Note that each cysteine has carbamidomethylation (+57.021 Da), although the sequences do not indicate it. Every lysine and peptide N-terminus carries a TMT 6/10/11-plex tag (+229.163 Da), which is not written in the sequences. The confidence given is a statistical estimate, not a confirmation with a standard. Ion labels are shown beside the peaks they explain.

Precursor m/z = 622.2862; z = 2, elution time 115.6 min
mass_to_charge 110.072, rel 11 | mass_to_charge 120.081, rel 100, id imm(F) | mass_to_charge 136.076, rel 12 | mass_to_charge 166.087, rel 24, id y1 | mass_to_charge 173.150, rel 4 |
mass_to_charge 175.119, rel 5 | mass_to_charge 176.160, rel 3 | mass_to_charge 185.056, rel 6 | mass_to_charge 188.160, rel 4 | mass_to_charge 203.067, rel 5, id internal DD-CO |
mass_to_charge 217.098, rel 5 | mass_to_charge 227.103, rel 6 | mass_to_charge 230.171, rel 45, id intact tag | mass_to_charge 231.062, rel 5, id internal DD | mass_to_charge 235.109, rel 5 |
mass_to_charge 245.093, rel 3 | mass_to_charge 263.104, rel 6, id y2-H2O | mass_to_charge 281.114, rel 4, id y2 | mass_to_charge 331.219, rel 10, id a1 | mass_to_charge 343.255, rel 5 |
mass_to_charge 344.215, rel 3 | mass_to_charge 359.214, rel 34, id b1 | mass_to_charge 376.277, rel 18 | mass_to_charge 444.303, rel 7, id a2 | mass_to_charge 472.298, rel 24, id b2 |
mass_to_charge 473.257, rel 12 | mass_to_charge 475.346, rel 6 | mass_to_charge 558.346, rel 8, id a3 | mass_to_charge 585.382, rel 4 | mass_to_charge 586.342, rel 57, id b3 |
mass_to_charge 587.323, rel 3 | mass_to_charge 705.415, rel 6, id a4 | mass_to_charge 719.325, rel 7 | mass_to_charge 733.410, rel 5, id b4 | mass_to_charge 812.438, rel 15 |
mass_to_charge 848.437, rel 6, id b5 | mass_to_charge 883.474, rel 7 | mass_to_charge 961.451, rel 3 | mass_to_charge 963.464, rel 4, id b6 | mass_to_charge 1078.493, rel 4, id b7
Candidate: EINFDDDF [confident]
PTMs: only the fixed ones
Calculated monoisotopic mass: 1242.5607 Da
Mass error: -2.3 ppm
Matched intensity: 70%
Organism: Saccharomyces cerevisiae
Observed mass: 1242.558 Da
Residues whose order the peaks leave open: none

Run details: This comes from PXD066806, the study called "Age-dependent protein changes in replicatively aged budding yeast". Sampled organism(s): Saccharomyces cerevisiae. The protease used was trypsin. Source instrument: Q Exactive.